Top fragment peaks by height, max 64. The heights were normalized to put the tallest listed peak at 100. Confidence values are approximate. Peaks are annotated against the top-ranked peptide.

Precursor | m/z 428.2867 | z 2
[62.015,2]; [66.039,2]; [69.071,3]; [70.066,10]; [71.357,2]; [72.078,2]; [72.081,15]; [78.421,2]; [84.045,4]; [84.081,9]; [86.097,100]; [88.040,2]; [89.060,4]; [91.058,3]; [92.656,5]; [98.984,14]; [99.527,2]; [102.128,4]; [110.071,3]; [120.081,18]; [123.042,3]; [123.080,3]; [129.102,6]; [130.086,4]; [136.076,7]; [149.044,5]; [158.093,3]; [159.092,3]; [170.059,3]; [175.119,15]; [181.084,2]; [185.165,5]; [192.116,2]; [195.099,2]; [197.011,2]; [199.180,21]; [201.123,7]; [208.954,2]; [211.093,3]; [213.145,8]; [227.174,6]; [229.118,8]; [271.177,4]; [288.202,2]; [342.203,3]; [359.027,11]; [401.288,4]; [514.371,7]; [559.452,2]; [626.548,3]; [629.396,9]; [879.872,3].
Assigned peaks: 86.097 is immonium L/I, 199.180 is a2, 175.119 is y1, 629.396 is y5, 229.118 is internal-ID, 514.371 is y4, 201.123 is internal-ID-CO, 227.174 is b2, 271.177 is y2-NH3, 401.288 is y3, 158.093 is y1-NH3, 342.203 is b3, 288.202 is y2, 88.040 is immonium D
First choice: LIDILLR
Assignment confidence: fairly high, 95%
Modifications: none; Formula: C40H74N10O10; Backbone bonds with an ion: 5 of 6; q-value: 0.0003; Measured neutral mass: 854.559 Da; Residues the ladder does not order: none

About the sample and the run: Sample species: Homo sapiens. Sample details: strain: MO3.13 oligodendroglial cell line; material: cells; treatment: untreated control; medium: DMEM high glucose with 10% FBS. The digest was prepared with trypsin. MS instrument: Q Exactive | fragmentation: HCD.